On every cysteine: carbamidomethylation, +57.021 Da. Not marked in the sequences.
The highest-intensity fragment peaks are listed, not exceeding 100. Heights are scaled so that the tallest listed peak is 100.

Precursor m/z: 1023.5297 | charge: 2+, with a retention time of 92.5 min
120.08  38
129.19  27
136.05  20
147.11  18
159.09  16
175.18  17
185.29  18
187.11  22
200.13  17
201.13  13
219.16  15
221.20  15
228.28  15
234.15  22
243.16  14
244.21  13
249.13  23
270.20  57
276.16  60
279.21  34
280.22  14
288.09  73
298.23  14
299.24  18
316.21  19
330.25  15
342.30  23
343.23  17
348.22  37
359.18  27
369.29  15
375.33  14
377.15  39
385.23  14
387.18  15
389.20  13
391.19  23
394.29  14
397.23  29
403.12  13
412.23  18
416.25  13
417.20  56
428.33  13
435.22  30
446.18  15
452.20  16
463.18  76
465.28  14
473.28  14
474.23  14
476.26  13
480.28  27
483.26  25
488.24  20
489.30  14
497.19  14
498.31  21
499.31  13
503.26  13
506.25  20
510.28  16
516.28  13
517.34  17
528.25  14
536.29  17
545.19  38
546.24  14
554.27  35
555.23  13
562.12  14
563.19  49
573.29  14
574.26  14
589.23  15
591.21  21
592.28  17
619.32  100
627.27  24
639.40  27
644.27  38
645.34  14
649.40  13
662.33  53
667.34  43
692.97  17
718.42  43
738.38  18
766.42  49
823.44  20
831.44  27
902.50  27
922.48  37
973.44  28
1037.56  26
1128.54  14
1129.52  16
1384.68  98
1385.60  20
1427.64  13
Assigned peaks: 147.11 y1 | 348.22 y4 | 463.18 y5 | 619.32 y7 | 718.42 y8 | 831.44 y9 | 902.50 y10 | 973.44 y11 | 1384.68 y16 | 692.97 y16(2+) | 187.11 b2 | 288.09 b3 | 435.22 b4 | 563.19 b5 | 662.33 b6 | 129.19 y1-H2O | 446.18 y5-NH3 | 417.20 b4-H2O | 545.19 b5-H2O | 159.09 a2 | 644.27 b6-H2O or y15(2+) | 120.08 F immonium | 1385.60 y16+i
Top hit: DATFQVPGGSIAALVGVN[Deamidated]GSGK (prob. 0.99)
Modifications: deamidation on N18; Chemical formula: C89H144N24O31; Monoisotopic mass: 2045.0429 Da; Matched intensity: 38%; Neutral mass: 2045.045 Da; Stretches of unproven order: D1-A2, P7-I11, G16-V17, G19-G21

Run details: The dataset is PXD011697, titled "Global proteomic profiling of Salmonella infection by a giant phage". Derived from Salmonella phage SPN3US. Recorded for this sample: material: cells; medium: M9CA medium with glucose. Peptides were produced with trypsin as the protease. Acquired on Orbitrap Fusion Lumos. Fragment tolerance: 0.5 m/z.